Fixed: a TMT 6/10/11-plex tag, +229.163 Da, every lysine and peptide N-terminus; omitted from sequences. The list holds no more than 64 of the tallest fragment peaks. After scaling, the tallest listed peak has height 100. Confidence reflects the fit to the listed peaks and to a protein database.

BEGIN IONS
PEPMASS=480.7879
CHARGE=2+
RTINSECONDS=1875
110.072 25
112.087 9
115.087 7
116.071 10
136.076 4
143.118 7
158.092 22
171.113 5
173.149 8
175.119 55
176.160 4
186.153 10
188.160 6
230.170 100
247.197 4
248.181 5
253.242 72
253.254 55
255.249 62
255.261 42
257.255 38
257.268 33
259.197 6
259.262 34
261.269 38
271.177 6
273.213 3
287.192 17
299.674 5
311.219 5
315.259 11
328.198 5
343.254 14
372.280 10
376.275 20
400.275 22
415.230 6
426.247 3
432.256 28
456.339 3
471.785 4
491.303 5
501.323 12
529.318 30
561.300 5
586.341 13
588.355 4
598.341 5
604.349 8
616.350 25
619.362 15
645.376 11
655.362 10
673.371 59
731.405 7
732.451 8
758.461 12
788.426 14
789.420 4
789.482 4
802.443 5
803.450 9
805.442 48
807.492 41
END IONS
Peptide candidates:
1. GLESGLR - 99%
Precursor error: +1.0 ppm; Matched intensity: 38%; Bonds covered: 6 of 6
Peak labels: R-NH3 immonium at 112.087; y1-NH3 at 158.092; y1 at 175.119; intact tag at 230.170; a1 at 259.197; y2-NH3 at 271.177; b1 at 287.192; y3-NH3 at 328.198; a2 at 372.280; b2 at 400.275; y4-NH3 at 415.230; y4 at 432.256; parent-H2O²⁺ at 471.785; a3 at 501.323; b3 at 529.318; y5 at 561.300; a4 at 588.355; b4-H2O at 598.341; b4 at 616.350; a5 at 645.376; b5-H2O at 655.362; b5 at 673.371

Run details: Source species: Lathyrus oleraceus subsp. oleraceus. Recorded for this sample: material: seed protein isolate. Proteins were cut into peptides with trypsin. Spectrometer: Q Exactive.